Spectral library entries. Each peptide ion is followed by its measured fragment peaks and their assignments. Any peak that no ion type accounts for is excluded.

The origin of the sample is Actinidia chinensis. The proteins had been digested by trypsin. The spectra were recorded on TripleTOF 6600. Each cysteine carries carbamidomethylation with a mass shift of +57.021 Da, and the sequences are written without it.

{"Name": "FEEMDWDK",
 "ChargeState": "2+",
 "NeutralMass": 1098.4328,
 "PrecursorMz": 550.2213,
 "mass_to_charge": [120.081, 130.086, 147.114, 249.123, 277.122, 541.220, 563.238, 694.292, 823.327, 934.361, 952.375],
 "I": [40, 7, 13, 36, 30, 10, 13, 20, 100, 23, 50],
 "ion": ["F immonium", "y1-17", "y1", "a2", "b2", "parent-18(2+)", "y4", "y5", "y6", "y7-18", "y7"]}
Estimated confidence: near certain, 99%

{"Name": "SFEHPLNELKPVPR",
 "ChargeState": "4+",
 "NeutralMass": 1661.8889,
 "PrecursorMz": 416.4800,
 "mass_to_charge": [120.081, 197.130, 207.114, 235.110, 272.174, 371.229, 468.296, 476.941, 477.724, 525.965, 567.317, 581.861, 596.390, 954.441],
 "I": [16, 6, 95, 13, 16, 16, 72, 100, 9, 47, 9, 83, 13, 28],
 "ion": ["F immonium", "int(PV)", "a2", "b2", "y2", "int(ELK)", "y4", "y12(3+)", "b8(2+)", "y13(3+)", "int(PLNEL)", "y10(2+)", "y5", "b8"]}
Estimated confidence: near certain, 99%

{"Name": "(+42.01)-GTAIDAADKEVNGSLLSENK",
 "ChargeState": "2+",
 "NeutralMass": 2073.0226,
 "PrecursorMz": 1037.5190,
 "mass_to_charge": [201.085, 243.146, 244.131, 254.112, 261.156, 272.125, 357.214, 385.208, 390.199, 459.220, 477.232, 482.216, 500.235, 571.263, 590.325, 787.907, 847.447, 961.495, 1014.476, 1060.557, 1113.542, 1189.611, 1284.588, 1317.693, 1432.734],
 "I": [18, 18, 18, 27, 45, 94, 18, 91, 27, 18, 100, 18, 18, 27, 64, 27, 55, 45, 55, 45, 45, 91, 27, 27, 91],
 "ion": ["b2", "y2-18", "a3", "b3-18", "y2", "b3", "a4", "b4", "y3", "y4-18", "y4", "b5-18", "b5", "b6", "y5", "y15(2+)", "y8", "y9", "b10", "y10", "b11", "y11", "b13", "y12", "y13"]}
Estimated confidence: near certain, 99%